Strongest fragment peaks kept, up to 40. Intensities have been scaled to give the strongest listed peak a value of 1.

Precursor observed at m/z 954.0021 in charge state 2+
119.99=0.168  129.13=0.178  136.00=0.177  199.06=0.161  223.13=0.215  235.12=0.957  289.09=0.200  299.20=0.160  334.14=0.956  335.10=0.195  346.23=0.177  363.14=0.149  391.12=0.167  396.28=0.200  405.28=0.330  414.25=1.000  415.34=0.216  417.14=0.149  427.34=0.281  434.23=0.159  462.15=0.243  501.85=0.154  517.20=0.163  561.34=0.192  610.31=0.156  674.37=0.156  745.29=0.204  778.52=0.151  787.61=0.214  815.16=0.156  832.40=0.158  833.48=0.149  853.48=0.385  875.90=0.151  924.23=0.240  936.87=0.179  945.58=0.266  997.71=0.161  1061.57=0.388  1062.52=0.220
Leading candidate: YAVVGAGDITQSAM(+15.99)LPGIK
Match probability: 90%
Chemical formula: C84H139N21O27S | Calculated monoisotopic mass: 1905.9870 Da | Matched intensity: 55% | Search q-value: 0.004 | Source protein: Gfo/Idh/MocA family oxidoreductase (N4G62_00740, A0ABU5LKV7) | Position in protein: 16-34 | Residues the ladder does not order: Y1-A2, V4-A6, G7-I9, T10-Q11, M14-L15, P16-K19
Annotation: y4 (414.25), y6 (674.37), y7 (745.29), y8 (832.40), y10 (1061.57), y16^2 (787.61), b2 (235.12), b3 (334.14), b6 (561.34), y1-H2O (129.13), y3-H2O (299.20), y4-H2O (396.28), y16-H2O^2 (778.52), a4 (405.28), y4 M+1 (415.34), y10 M+1 (1062.52)

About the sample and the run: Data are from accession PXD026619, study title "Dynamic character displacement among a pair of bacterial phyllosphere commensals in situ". Species in the dataset: Rhizobium sp. Leaf68 and Sphingomonas sp. Leaf257. The protease here was trypsin. Which instrument and fragmentation? Orbitrap Fusion and HCD. MS2 resolution: low (0.5 m/z tolerance).